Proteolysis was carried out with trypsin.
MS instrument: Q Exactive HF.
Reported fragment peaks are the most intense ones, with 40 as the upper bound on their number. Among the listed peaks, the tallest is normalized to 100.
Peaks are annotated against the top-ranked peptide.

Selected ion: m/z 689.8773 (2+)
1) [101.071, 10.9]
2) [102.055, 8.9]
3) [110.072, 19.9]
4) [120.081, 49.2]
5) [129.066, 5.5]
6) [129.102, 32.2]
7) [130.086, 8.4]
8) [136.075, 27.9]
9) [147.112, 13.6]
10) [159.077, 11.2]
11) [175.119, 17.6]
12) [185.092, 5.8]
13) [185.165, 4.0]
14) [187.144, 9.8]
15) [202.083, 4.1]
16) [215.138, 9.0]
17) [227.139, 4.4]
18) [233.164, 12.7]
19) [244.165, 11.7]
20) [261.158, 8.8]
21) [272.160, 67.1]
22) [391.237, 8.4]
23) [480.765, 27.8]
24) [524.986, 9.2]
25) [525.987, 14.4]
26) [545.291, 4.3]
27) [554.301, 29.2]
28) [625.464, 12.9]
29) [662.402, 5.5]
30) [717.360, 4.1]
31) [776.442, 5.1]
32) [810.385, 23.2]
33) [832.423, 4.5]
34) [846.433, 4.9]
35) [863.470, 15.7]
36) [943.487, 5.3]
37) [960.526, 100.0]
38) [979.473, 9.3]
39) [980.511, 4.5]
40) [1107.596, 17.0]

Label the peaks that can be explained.
y1 +K: 147.112
y2 +P: 244.165
y5 +YVR: 662.402
y6 +N: 776.442
y7 +S: 863.470
y8 +P: 960.526
y8++: 480.765
y9 +F: 1107.596
y9++: 554.301
b2 +TG: 159.077
b3 +I: 272.160
b7: 717.360
y1-H2O: 129.102
y1-NH3: 130.086
y2-NH3: 227.139
y8-NH3: 943.487
y9-H2O++: 545.291
internal-PS: 185.092
internal-SN: 202.083
internal-IF-CO: 233.164
internal-IF: 261.158
Imm-F: 120.081
Imm-Y: 136.075

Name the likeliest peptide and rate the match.
  TGIFPSNYVRPK (99%)

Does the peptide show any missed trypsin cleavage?
Zero missed sites.

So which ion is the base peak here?
For m/z 960.526, the assignment is y8: the last 8 residues (PSNYVRPK), charge 1+.